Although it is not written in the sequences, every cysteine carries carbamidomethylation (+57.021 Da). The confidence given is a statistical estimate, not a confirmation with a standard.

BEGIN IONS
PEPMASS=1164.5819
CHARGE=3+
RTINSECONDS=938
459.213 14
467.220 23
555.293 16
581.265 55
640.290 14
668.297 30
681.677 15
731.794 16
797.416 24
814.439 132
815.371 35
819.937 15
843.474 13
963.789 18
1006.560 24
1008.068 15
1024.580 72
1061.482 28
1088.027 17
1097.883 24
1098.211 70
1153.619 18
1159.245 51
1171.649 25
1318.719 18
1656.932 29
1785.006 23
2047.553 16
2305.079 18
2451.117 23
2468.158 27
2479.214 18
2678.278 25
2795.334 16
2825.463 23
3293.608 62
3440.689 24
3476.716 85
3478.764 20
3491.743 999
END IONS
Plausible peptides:
#1 SIHENSFNNNYSATQKPLQFFPIPTNLQNK | strong
Chemical formula: C157H235N43O48 | Calculated monoisotopic mass: 3490.7270 Da | Error: -0.9 ppm | Share of listed intensity explained: 76% | Bond coverage: 11 of 29 | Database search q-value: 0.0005 | Species: Saccharomyces cerevisiae | Order not fixed by the main ion series: S1-I2, H3-E4, N8-Q15, P17-Q19, P22-I23, P24-K30
Assigned peaks: 467.220 -> b4; 581.265 -> b5; 668.297 -> b6; 797.416 -> y7-17; 814.439 -> y7; 815.371 -> b7; 1006.560 -> y9-18; 1024.580 -> y9; 1097.883 -> y28^3; 1098.211 -> y28^3 M+1; 1153.619 -> y10-18; 1171.649 -> y10; 1318.719 -> y11; 1656.932 -> y14; 1785.006 -> y15; 2451.117 -> b21-17; 2468.158 -> b21; 2678.278 -> b23; 3491.743 -> p

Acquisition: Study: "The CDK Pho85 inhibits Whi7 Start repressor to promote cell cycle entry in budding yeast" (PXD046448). Sampled organism(s): Saccharomyces cerevisiae. Sample conditions: genotype: wild type; method: TiO2 phospho enrichment, timsTOF Flex ddaPASEF. For digestion, trypsin was used.